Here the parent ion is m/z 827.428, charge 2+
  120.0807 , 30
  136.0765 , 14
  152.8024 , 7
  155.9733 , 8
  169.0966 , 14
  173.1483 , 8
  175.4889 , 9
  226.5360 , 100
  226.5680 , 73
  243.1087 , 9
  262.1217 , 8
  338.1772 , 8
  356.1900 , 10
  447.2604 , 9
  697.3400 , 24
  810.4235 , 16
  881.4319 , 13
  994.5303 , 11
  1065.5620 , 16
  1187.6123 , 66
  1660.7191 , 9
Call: VDFNLALASFESNVK (90%)
Chemical formula: C75H116N18O24
Calculated mass: 1652.8410 Da
Backbone bonds with an ion: 4 of 14
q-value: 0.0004
Protein match: Carrier domain-containing protein (FOMPIDRAFT_1169721, S8F6C6)
Residues: 811-825
Explained peaks:
| m/z | ion |
|---|---|
| 120.0807 | imm. F |
| 447.2604 | y4 |
| 881.4319 | y8 |
| 994.5303 | y9 |
| 1065.5620 | y10 |

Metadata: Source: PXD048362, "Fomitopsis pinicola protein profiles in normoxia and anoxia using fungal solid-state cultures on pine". The sample comes from Fomitopsis pinicola. Protein cleavage by trypsin. MS instrument: Orbitrap Exploris 480.